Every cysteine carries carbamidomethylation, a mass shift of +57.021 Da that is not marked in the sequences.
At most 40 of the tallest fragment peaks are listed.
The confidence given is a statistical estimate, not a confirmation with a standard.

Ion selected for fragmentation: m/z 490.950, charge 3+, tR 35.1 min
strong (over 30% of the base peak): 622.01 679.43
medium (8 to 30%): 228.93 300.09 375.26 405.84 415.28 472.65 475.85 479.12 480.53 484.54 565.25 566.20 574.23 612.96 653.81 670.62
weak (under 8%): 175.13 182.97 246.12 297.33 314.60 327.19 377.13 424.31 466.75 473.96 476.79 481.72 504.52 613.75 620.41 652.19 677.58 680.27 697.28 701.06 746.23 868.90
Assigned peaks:
| m/z | ion |
|---|---|
| 504.52 | y4 |
| 565.25 | y10^2 |
| 622.01 | y11^2 +L |
| 679.43 | y12^2 +D |
| 670.62 | b6 |
| 484.54 | b9^2 +PTV |
| 415.28 | y11^3 or a4 |
Top candidate: LDLTKVPTVNGWK (98%)
Theoretical neutral mass: 1469.8242 Da
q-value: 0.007
Species: Akkermansia muciniphila
Observed mass: 1469.828 Da
Residues whose order the peaks leave open: T4-V6, P7-V9, N10-K13

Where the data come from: Derived from Akkermansia muciniphila ATCC BAA-835. Cell pellets lysed in SDS/DTT buffer by sonication; 40 µg protein run on a Bis-Tris gel, each lane cut into 3 slices, in-gel trypsin digestion; nLC-MS/MS on LTQ-Orbitrap XL, MaxQuant label-free quantification. Sample conditions: strain: Muc T (ATCC BAA-835); material: cells; genotype: wild type; medium: basal medium with 0.5% purified mucin; time: 15 h. Proteolysis: trypsin. MS2 fragmentation method: CID. MS2 resolution: low (0.5 m/z tolerance).